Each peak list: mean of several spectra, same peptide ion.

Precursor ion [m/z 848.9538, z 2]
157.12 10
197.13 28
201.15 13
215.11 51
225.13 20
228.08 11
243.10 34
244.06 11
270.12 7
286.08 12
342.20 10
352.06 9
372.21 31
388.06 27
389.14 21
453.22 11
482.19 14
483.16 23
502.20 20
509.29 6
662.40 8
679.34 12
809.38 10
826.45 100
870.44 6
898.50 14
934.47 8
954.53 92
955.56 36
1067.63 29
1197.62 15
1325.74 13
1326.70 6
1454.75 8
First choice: EIEEELGAPLNILEK [0.99]
Chemical formula: C75H125N17O27 | Monoisotopic mass: 1695.8931 Da | Residues the ladder does not order: E1-I2, G7-A8, P9-N11, I12-K15
Peak identities:
826.45 y7
954.53 y9
215.11 a2
955.56 y9 13C
243.10 b2
372.21 b3
1067.63 y10
483.16 b4-H2O
502.20 y4
225.13 b2-H2O
1325.74 y12
809.38 y7-NH3
1454.75 y13
1326.70 y12 13C

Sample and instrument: This one is from Zea mays. Fragmentation = HCD. Fragment masses are of low resolution, good to about 0.5 m/z.